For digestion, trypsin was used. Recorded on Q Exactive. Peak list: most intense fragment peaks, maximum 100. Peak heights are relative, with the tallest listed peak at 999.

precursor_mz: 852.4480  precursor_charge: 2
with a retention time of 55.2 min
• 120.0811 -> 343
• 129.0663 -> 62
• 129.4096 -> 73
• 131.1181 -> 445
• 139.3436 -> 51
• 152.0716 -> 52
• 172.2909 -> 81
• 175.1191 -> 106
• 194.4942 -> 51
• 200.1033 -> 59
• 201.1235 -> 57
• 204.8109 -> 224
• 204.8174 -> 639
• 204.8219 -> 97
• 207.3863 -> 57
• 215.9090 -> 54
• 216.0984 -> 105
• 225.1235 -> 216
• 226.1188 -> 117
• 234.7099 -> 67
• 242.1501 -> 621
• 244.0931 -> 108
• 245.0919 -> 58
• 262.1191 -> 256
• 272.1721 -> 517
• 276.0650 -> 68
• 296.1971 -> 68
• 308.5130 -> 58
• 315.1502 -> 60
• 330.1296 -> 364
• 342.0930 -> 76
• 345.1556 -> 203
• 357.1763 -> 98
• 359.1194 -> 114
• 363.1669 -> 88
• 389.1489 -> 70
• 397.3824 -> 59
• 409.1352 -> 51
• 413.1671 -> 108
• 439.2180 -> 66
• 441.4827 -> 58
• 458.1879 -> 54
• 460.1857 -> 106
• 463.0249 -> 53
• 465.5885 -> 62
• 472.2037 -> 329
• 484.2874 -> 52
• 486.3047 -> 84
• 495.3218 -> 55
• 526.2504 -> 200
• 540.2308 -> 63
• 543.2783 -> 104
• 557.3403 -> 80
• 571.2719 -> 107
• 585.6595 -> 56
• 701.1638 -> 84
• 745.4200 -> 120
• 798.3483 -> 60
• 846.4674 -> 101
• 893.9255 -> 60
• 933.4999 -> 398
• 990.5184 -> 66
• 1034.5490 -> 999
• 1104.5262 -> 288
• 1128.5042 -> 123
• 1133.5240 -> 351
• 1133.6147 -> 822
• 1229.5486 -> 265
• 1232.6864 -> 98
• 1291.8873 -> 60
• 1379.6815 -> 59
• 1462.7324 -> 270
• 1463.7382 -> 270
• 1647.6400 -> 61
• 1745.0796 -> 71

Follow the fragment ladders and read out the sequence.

Given a precursor m/z of 852.4480 and a charge of 2+, the neutral mass equals 1702.881 Da.

Start at 19.018 (water plus a proton) and follow the y series from the C-terminus:
y1 175.1191: +156.1013 = R
y2 272.1721: +97.0530 = P
y4 486.3047: +214.1326 = a gap that may be L/I + T (this step gives no order)
y5 557.3403: +71.0356 = A
y7 745.4200: +188.0797 = a gap that may be G + M, or S + T (this step gives no order)
y8 846.4674: +101.0474 = T
y9 933.4999: +87.0325 = S
y10 1034.5490: +101.0491 = T
y11 1133.6147: +99.0657 = V
y12 1232.6864: +99.0717 = V
y14 1462.7324: +230.0460 = possibly D + D
Step from the last y ion to MH+: 241.16 = a gap that may be L/I + Q (this step gives no order)

b series, read from the N-terminus, beginning at a proton (1.007):
b2 242.1501: +241.1428 = a gap that may be L/I + Q (this step gives no order)
b3 357.1763: +115.0262 = D
b4 472.2037: +115.0274 = D
b5 571.2719: +99.0682 = V

Partial sequence: {241.1428}DDVVTST{188.0797}A{214.1326}PR.

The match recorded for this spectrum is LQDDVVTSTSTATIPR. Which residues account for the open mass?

241.1428 Da is LQ, whose residues add up to 241.143.
188.0797 Da is ST, whose residues add up to 188.080.
214.1326 Da is TI, whose residues add up to 214.132.
Whole peptide: calculated 1702.874 Da, measured 1702.881.

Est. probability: 99%
Annotation: y1 175.1191, VT internal 201.1235, QD-CO internal 216.0984, b2-NH3 225.1235, b2 242.1501, QD internal 244.0931, y2 272.1721, DDV internal 330.1296, b3 357.1763, QDD internal 359.1194, QDDV internal 458.1879, b4 472.2037, y4 486.3047, a5 543.2783, y5 557.3403, b5 571.2719, y7 745.4200, y8 846.4674, y9 933.4999, y10 1034.5490, y11 1133.6147, y12 1232.6864, y14 1462.7324, y14 13C 1463.7382